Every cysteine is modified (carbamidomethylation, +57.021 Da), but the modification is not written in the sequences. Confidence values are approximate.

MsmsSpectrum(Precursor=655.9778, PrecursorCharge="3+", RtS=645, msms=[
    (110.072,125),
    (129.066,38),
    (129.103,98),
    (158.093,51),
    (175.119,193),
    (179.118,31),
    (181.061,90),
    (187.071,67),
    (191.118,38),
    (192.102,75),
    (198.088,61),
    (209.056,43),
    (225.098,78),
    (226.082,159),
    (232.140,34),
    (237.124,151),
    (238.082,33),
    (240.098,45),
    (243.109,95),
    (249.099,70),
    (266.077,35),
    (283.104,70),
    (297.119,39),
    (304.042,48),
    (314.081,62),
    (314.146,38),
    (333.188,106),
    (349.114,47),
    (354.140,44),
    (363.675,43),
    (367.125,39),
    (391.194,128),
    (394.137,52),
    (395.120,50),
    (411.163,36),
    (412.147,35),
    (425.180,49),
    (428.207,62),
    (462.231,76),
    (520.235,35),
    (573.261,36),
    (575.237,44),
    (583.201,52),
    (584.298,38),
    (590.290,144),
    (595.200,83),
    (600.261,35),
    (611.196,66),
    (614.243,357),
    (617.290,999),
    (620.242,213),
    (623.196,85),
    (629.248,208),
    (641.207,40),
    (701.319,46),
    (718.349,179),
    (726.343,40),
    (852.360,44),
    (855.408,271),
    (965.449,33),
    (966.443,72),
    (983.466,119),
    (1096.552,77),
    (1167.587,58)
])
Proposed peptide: QNGEQNQALQHQQETGR (firm, 99%)
Mods: none
Theoretical neutral mass: 1964.9049 Da
Matched intensity: 37%
Bond coverage: 10 of 16
From protein: Envoplakin (Evpl, Q9D952)
Residues: 69-85
Taxon: Mus musculus
Order not shown by the fragments: Q1-N2, G3-Q7, L9-Q10
Marked peaks:
m/z 110.07: imm. H
m/z 158.09: y1-NH3
m/z 175.12: y1
m/z 225.10: b2-H2O
m/z 226.08: b2-NH3
m/z 232.14: y2
m/z 243.11: b2
m/z 283.10: b3-NH3
m/z 314.15: NQA internal
m/z 333.19: y3
m/z 411.16: b4-H2O
m/z 412.15: b4-NH3
m/z 428.21: y7++
m/z 462.23: y4
m/z 573.26: y5-NH3
m/z 584.30: y10++
m/z 590.29: y5
m/z 701.32: y6-NH3
m/z 718.35: y6
m/z 852.36: b8-H2O
m/z 855.41: y7
m/z 965.45: b9-H2O
m/z 983.47: precursor++
m/z 1096.55: y9
m/z 1167.59: y10

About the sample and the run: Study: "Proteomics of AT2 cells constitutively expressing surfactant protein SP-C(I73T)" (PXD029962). Organism of origin: Mus musculus. Recorded for this sample: strain: C57BL/6J; material: isolated lung alveolar type 2 cells; genotype: Sftpc I73T knock-in (I73T/CreERT). Digestion of the proteins employed trypsin. Instrument used: Q Exactive HF. Fragmentation used: HCD.